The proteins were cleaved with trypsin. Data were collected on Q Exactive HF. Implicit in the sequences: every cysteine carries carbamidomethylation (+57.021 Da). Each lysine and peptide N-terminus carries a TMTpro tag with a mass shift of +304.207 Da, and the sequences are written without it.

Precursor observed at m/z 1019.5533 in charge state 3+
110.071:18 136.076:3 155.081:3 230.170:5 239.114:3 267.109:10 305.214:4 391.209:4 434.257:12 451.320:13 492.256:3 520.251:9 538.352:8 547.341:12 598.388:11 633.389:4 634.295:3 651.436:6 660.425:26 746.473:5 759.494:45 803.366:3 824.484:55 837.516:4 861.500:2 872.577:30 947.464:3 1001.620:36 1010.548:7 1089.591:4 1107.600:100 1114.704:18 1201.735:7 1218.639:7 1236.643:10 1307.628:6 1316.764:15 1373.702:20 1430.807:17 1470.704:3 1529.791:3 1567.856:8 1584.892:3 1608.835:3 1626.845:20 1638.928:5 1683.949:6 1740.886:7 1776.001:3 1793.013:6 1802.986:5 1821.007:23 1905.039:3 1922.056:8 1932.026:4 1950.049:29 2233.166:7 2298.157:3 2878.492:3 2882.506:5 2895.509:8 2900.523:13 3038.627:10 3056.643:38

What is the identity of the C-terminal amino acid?
Lysine (K).

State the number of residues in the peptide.
22 residues.

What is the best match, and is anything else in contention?
ELLVIELSDNPGVHEPGEPEFK (almost certain, 99%)

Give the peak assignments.
110.07: Imm-H; 155.08: int(PG); 239.11: int(HE-28); 267.11: int(HE); 305.21: tag ion; 391.21: int(PGVH); 434.26: b1; 451.32: y1; 520.25: int(PGVHE); 547.34: b2; 598.39: y2; 660.43: b3; 759.49: b4; 824.48: y4; 872.58: b5; 1001.62: b6; 1010.55: y6; 1089.59: y7-18; 1107.60: y7; 1114.70: b7; 1201.74: b8; 1218.64: y8-18; 1236.64: y8; 1316.76: b9; 1373.70: y9; 1430.81: b10; 1529.79: y11; 1567.86: b12-17; 1584.89: b12; 1608.84: y12-18; 1626.85: y12; 1683.95: b13; 1740.89: y13; 1793.01: a14; 1802.99: b14-18; 1821.01: b14; 1922.06: a15; 1932.03: b15-18; 1950.05: b15; 2233.17: b18; 2298.16: y18; 3056.64: prec

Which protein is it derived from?
Carboxypeptidase E (Cpe, P15087), residues 87 to 108.

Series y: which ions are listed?
y1, y2, y4, y6, y7, y8, y9, y11, y12, y13 and y18.